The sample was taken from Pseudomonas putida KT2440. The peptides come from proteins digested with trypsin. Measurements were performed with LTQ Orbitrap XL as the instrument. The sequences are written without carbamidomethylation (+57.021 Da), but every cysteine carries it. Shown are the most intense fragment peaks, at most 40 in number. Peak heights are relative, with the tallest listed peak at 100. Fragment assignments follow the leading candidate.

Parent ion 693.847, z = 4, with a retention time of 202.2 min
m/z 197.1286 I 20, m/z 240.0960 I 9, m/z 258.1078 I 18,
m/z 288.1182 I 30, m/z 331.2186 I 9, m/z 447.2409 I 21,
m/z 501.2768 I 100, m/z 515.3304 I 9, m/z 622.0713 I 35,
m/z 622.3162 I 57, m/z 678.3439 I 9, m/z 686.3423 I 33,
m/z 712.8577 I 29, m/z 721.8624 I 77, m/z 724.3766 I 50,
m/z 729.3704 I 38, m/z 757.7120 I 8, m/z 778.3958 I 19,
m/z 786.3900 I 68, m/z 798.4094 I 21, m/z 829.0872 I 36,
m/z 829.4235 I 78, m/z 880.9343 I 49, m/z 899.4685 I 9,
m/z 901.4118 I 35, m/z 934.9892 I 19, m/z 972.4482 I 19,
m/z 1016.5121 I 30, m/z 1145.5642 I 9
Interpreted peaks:
m/z 288.1182: b3
m/z 331.2186: y2
m/z 447.2409: y7 2+
m/z 622.0713: y21 4+
m/z 622.3162: y5-H2O
m/z 686.3423: y11 2+
m/z 712.8577: y12-H2O 2+
m/z 721.8624: y12 2+
m/z 778.3958: y13 2+
m/z 829.0872: y21 3+
m/z 829.4235: y21 3+ isotope
m/z 899.4685: y15 2+
m/z 934.9892: y16 2+
m/z 1016.5121: y17 2+
Candidate: TGEPVEQYAELIAYVTDRPGHDRR (90%)
Molecular formula: C120H186N36O40; Theoretical neutral mass: 2771.3627 Da; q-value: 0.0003; Species: Pseudomonas putida; Observed mass: 2771.359 Da; Order not fixed by the main ion series: T1-E3, P4-Q7, E10-L11, Y14-D17, R18-D22